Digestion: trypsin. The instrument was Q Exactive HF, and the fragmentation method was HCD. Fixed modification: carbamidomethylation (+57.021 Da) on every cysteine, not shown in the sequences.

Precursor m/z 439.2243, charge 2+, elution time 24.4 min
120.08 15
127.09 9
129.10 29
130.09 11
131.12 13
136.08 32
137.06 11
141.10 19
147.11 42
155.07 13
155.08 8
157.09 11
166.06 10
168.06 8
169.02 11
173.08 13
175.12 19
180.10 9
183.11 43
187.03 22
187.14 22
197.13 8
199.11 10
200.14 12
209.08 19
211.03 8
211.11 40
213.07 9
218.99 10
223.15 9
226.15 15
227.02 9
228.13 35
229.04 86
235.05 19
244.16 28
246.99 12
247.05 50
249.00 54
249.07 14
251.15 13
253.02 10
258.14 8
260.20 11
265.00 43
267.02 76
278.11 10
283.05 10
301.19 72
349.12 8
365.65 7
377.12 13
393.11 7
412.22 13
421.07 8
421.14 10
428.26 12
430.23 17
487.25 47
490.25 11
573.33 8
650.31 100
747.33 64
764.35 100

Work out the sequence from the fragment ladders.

A precursor at m/z 439.2243 with charge 2+ means a neutral mass of 876.434 Da.

The y series is read from the C-terminus and starts from water plus a proton (19.018):
y1 147.11: +128.09 = K
y2 244.16: +97.05 = P
y3 301.19: +57.03 = G
y4 430.23: +129.04 = E
y5 487.25: +57.02 = G
y6 650.31: +163.06 = Y
y7 764.35: +114.04 = N
Spacing between the final y ion and MH+: 113.09 = L/I

The spectrum is assigned to LNYGEGPK, calculated mass 876.434 Da. Caveat: nothing in these steps tells L from I.

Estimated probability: 0.99
Labelled peaks: 650.31 y6, 764.35 y7, 301.19 y3, 747.33 y7-17, 487.25 y5, 147.11 y1, 211.11 b2-17, 228.13 b2, 136.08 imm(Y), 129.10 y1-18, 244.16 y2, 430.23 y4, 226.15 y2-18, 412.22 y4-18, 200.14 a2, 130.09 y1-17, 278.11 int(NY), 127.09 int(GP-28), 155.08 int(GP)